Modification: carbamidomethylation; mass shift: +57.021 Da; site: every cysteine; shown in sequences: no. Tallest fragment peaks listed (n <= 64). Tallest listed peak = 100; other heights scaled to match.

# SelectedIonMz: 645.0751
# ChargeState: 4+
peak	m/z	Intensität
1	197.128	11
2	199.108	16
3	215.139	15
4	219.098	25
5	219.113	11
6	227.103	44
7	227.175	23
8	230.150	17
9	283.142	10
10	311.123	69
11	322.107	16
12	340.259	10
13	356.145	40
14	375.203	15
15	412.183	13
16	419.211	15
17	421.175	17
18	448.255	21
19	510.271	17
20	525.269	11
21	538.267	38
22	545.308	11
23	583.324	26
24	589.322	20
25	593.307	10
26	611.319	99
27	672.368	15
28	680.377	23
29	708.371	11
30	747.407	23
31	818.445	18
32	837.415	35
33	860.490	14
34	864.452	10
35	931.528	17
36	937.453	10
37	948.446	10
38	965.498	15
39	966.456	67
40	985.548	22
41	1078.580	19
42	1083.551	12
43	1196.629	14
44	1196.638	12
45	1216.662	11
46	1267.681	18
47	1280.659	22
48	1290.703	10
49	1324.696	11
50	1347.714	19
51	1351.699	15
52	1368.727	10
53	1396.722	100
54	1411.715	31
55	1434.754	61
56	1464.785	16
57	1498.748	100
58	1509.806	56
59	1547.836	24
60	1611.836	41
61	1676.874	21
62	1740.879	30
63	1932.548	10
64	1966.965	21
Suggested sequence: TKAFYPEEISSM[+15.9949]VLTKM[+15.9949]KEIAE [confident, 99%]
Modifications: oxidation on M12 and oxidation on M17
Formula: C114H185N25O38S2
Error: -1.6 ppm
Bonds covered: 14 of 21
Taxon: Homo sapiens
Ions assigned: y2 (219.098) | y5 (589.322) | y7 (864.452) | y8 (965.498) | y9 (1078.580) | y11 (1324.696) | y12 (1411.715) | y13 (1498.748) | y14 (1611.836) | y15 (1740.879) | y17 (1966.965) | b2 (230.150) | b4 (448.255) | b5 (611.319) | b6 (708.371) | b7 (837.415) | b7 2+ (419.211) | b8 (966.456) | y12-CH4SO (1347.714) | y13-CH4SO (1434.754) | y14-CH4SO (1547.836) | y15-CH4SO (1676.874) | b5-H2O (593.307) | b8-H2O (948.446) | a5 (583.324) | a6 (680.377) | internal SSM[+15.9949] (322.107) | internal PEE (356.145) | internal SSM[+15.9949]V (421.175) | internal KAFY (510.271)

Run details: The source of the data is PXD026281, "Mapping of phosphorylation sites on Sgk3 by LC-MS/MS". Origin (species): Homo sapiens. The study maps phosphorylation sites on recombinant human Sgk3 kinase purified from two expression hosts, insect Sf9 cells and human HEK 293T cells, to check stimulation loop, turn motif and hydrophobic motif phosphorylation. Each purified protein was digested with GluC and analysed by LC-MS/MS. Experimental condition: strain: HEK 293T cells (expression host); material: purified recombinant Sgk3 protein; extract: GluC digest. The enzyme used for digestion was Glu-C. The instrument in this experiment was Q Exactive. Charge deconvolution was applied to those fragments whose charge was readable.